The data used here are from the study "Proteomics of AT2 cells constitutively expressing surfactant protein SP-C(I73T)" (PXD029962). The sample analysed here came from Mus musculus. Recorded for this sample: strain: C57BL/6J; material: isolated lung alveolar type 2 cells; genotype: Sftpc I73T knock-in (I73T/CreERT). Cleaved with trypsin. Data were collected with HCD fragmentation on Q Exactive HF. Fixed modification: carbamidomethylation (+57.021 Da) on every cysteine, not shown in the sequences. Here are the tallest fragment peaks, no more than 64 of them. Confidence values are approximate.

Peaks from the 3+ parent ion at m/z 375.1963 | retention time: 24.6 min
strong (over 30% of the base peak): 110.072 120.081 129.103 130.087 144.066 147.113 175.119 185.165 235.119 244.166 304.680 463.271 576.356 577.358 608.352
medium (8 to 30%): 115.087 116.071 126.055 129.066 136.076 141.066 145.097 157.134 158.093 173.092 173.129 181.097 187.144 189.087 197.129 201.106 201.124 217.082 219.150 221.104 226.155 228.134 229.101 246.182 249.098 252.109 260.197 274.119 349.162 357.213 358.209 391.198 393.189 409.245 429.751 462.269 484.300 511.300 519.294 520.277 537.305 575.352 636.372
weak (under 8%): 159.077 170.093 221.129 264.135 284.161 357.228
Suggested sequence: DTIADPHNLK (98%)
Formula: C48H78N14O17
Precursor mass error: +0.1 ppm
Explained intensity: 30%
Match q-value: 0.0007
Precursor neutral mass: 1122.567 Da
Stretches of unproven order: D1-T2, I3-D5, H7-N8
Fragment ions:
| m/z | ion |
|---|---|
| 147.113 | y1 |
| 260.197 | y2 |
| 511.300 | y4 |
| 608.352 | y5 |
| 304.680 | y5++ |
| 217.082 | b2 |
| 129.103 | y1-H2O |
| 130.087 | y1-NH3 |
| 357.213 | y3-NH3 |
| 189.087 | a2 |
| 349.162 | PHN internal |
| 110.072 | immonium H |